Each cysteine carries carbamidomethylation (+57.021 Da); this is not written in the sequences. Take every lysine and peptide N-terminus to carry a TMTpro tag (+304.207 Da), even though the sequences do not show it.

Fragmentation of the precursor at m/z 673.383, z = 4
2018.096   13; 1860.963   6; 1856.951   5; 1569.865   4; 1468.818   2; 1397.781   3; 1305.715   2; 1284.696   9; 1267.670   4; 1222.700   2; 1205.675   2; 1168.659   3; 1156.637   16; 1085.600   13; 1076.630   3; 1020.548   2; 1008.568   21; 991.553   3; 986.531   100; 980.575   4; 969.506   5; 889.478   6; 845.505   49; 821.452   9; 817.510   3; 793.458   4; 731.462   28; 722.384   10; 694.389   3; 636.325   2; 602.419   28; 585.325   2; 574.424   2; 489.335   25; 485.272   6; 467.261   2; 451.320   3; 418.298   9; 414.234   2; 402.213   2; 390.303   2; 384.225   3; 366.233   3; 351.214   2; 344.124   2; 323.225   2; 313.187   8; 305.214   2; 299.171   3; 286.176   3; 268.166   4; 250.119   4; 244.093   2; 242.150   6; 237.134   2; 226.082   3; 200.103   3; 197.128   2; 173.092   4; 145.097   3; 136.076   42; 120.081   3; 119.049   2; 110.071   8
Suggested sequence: LALENYITALQAVPPRPHHVF, confident, 99%
Elemental formula: C120[13C]7H197N31[15N]2O31
Calculated mass: 2689.5029 Da
Bonds covered: 17 of 20
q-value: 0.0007
Protein: Amyloid-beta precursor protein (App, P08592)
Residues: 471-491
Taxon: Rattus norvegicus
Termini: one end was not made by the enzyme
Ion assignments: {"986.531": "y8", "845.505": "b5", "136.076": "imm(Y)", "602.419": "b3", "731.462": "b4", "489.335": "b2", "1008.568": "b6", "1156.637": "y10", "1085.600": "y9", "722.384": "internal-PPRPHH", "418.298": "b1", "1284.696": "y11", "110.071": "imm(H)", "313.187": "internal-ALQ", "889.478": "y7", "242.150": "internal-LQ", "969.506": "y8-NH3", "980.575": "a6", "173.092": "internal-TA", "1569.865": "y14", "268.166": "internal-AVP", "1267.670": "y11-NH3", "120.081": "imm(F)", "1397.781": "y12", "384.225": "internal-ALQA", "200.103": "internal-QA", "226.082": "internal-EN-H2O", "299.171": "internal-QAV", "817.510": "a5", "1076.630": "b17^2+", "286.176": "internal-ITA", "145.097": "internal-TA-CO", "402.213": "y3", "585.325": "internal-PPRPH", "244.093": "internal-EN", "1222.700": "b8", "305.214": "tag ion", "414.234": "internal-TALQ", "237.134": "internal-HV", "1205.675": "b8-NH3", "351.214": "internal-PPR", "574.424": "a3", "197.128": "internal-VP", "390.303": "a1", "1468.818": "y13", "636.325": "y5"}

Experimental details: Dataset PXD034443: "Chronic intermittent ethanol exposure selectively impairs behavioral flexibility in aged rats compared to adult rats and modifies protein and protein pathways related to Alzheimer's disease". Biological source: Rattus norvegicus. The enzyme used for digestion was trypsin. The data come from Q Exactive HF.